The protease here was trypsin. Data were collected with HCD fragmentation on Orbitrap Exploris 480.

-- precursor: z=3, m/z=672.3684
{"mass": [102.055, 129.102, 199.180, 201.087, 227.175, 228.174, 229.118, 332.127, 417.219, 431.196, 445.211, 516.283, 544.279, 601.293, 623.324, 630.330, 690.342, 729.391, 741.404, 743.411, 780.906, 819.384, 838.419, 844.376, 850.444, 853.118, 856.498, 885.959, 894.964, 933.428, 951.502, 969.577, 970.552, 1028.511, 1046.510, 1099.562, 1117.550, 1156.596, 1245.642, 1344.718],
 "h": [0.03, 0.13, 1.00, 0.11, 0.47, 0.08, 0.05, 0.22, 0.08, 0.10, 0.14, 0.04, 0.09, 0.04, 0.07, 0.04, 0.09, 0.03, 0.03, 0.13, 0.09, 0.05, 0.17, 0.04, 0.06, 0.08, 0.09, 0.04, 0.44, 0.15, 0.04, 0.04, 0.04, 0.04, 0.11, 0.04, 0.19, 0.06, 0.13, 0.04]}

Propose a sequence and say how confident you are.
LILDCIVKAINEGKGASAEA
Reliability: 99%
Not ruled out: none close

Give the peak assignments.
690.342 -> y8; 819.384 -> y9 +E; 933.428 -> y10 +N; 1046.510 -> y11 +I; 1117.550 -> y12 +A; 1245.642 -> y13 +K; 623.324 -> y13^2+; 1344.718 -> y14 +V; 780.906 -> y16^2+ +CI; 838.419 -> y17^2+ +D; 894.964 -> y18^2+ +L; 951.502 -> y19^2+ +I; 227.175 -> b2 +LI; 969.577 -> b9; 201.087 -> y2-H2O; 885.959 -> y18-H2O^2+; 199.180 -> a2; 229.118 -> int LD; 332.127 -> int LDC; 431.196 -> int DCIV; 445.211 -> int ILDC; 102.055 -> E immonium

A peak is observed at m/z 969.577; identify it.
What appears at m/z 969.577 is b9, namely the first 9 residues (LILDCIVKA), charge 1+.